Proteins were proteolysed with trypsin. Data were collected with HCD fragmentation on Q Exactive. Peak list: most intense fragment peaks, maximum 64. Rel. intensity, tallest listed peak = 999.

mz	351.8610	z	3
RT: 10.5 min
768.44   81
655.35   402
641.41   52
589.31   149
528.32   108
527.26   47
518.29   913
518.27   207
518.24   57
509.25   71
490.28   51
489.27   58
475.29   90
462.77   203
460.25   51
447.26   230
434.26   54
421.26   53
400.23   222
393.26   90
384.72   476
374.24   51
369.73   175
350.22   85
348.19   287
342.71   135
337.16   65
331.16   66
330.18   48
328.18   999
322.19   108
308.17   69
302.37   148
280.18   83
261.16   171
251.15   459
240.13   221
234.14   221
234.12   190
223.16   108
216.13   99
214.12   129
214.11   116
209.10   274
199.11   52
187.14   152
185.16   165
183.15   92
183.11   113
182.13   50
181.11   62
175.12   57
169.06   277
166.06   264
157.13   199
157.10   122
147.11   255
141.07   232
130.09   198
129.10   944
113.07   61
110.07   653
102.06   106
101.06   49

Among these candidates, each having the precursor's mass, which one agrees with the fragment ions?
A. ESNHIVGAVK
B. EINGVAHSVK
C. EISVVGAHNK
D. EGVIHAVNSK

Choice D, EGVIHAVNSK.

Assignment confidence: firm
Peak assignments: 147.11: y1 +K; 234.14: y2 +S; 348.19: y3 +N; 447.26: y4 +V; 518.29: y5 +A; 655.35: y6 +H; 328.18: y6^2; 768.44: y7 +I; 384.72: y7^2; 434.26: y8^2 +V; 462.77: y9^2 +G; 129.10: y1-H2O; 130.09: y1-NH3; 216.13: y2-H2O; 330.18: y3-H2O; 331.16: y3-NH3; 169.06: b2-H2O; 518.27: b5-H2O; 589.31: b6-H2O; 102.06: a1; 157.10: int. GV; 181.11: int. HA-CO; 209.10: int. HA; 214.12: int. VN; 223.16: int. IH-CO; 251.15: int. IH; 308.17: int. HAV; 322.19: int. IHA; 350.22: int. VIH; 421.26: int. VIHA; 110.07: imm H